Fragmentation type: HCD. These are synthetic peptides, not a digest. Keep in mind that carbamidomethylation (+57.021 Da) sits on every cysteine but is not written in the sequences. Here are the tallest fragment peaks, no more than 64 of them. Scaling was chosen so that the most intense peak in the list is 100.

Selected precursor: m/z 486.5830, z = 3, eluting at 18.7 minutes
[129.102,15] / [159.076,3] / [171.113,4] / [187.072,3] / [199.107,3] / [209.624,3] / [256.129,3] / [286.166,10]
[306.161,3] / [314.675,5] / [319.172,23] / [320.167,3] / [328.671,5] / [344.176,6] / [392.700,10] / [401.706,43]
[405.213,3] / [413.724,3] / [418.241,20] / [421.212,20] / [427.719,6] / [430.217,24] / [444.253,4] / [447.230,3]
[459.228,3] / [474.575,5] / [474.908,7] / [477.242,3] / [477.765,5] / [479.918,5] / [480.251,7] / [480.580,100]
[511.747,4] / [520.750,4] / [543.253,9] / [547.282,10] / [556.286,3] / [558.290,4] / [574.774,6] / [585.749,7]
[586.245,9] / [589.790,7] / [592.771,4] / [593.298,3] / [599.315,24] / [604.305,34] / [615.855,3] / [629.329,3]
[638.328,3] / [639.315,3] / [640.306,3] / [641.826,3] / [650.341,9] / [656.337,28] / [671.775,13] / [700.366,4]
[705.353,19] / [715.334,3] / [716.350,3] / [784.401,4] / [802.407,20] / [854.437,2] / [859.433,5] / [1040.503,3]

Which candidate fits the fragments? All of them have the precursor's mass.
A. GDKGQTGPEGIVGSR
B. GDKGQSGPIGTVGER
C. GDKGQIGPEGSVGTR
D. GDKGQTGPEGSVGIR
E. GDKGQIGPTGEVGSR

E fits best. The b and y ions that match come to 5 for A, 0 for B, 8 for C, 0 for D and 17 for E.

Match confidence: confident, 99%
Peaks accounted for: y3+ = 319.172; y4+ = 418.241; y4++ = 209.624; y5+ = 547.282; y6+ = 604.305; y7+ = 705.353; y8+ = 802.407; y8++ = 401.706; y9+ = 859.433; y9++ = 430.217; b6+ = 599.315; b7+ = 656.337; b7++ = 328.671; b9+ = 854.437; b9++ = 427.719; b11+ = 1040.503; b11++ = 520.750; y7-H2O++ = 344.176; y8-H2O+ = 784.401; y8-H2O++ = 392.700; y9-H2O++ = 421.212; b7-H2O+ = 638.328; b7-NH3+ = 639.315; b10-H2O++ = 447.230; b11-H2O++ = 511.747; b13-H2O++ = 589.790; prec-H2O+++ = 480.580; TG internal = 159.076; IG internal = 171.113; GE internal = 187.072; PT internal = 199.107; GPT internal = 256.129